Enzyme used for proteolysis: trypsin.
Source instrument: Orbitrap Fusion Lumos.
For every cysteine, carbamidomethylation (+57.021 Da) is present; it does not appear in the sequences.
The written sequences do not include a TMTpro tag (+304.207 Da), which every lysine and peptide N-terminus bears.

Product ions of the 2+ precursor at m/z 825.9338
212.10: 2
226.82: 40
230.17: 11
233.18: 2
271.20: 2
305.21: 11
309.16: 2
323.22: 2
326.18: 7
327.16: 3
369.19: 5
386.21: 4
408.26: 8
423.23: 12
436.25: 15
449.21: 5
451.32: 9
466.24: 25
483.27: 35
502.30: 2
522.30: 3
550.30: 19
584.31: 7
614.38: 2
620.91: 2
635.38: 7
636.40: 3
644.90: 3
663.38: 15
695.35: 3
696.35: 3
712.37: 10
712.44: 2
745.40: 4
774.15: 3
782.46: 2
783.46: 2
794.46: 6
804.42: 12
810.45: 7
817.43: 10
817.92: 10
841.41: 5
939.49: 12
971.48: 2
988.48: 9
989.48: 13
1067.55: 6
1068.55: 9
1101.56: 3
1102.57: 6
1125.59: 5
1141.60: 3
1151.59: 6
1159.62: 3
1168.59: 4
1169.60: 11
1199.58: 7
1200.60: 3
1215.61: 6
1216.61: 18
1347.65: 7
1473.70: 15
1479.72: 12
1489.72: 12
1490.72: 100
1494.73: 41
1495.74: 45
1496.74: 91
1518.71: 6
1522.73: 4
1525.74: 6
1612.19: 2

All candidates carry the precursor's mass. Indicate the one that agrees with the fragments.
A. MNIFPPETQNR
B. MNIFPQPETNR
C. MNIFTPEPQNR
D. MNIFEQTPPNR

(D)
Matched b and y ions: 8 for A, 8 for B, 8 for C and 15 for D.

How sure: 99%
Marked peaks: 483.27 is y4+ | 466.24 is y4-NH3+ | 550.30 is b2+ | 436.25 is b1+ | 663.38 is b3+ | 939.49 is b5+ | 305.21 is tag ion | 712.37 is y6+ | 988.48 is y8+ | 408.26 is a1+ | 810.45 is b4+ | 584.31 is y5+ | 635.38 is a3+ | 1067.55 is b6+ | 1215.61 is y10+ | 369.19 is y3-NH3+ | 841.41 is y7+ | 1168.59 is b7+ | 386.21 is y3+ | 1101.56 is y9+ | 522.30 is a2+ | 327.16 is internal-QTP | 782.46 is a4+ | 309.16 is internal-PPN